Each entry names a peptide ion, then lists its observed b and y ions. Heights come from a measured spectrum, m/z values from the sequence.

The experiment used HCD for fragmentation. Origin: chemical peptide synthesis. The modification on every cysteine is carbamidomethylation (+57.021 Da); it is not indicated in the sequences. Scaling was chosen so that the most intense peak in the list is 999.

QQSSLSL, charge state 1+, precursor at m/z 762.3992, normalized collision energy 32
219.134 / 360 (y2)
257.124 / 999 (b2)
344.156 / 400 (b3)
431.188 / 240 (b4)
544.273 / 200 (b5)
631.305 / 160 (b6)

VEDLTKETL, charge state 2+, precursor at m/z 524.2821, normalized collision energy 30
132.102 / 909 (y1)
229.118 / 999 (b2)
233.150 / 70 (y2)
344.145 / 450 (b3)
458.735 / 90 (b8++)
490.287 / 260 (y4)
591.335 / 470 (y5)
704.419 / 280 (y6)
815.415 / 120 (b7)
819.446 / 909 (y7)
916.462 / 130 (b8)
948.488 / 340 (y8)

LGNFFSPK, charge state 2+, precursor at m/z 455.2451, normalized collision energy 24
147.113 / 40 (y1)
171.113 / 290 (b2)
244.166 / 210 (y2)
285.156 / 150 (b3)
331.198 / 200 (y3)
370.192 / 40 (y6++)
432.224 / 40 (b4)
478.266 / 250 (y4)
579.293 / 10 (b5)
625.334 / 240 (y5)
739.377 / 500 (y6)
796.399 / 999 (y7)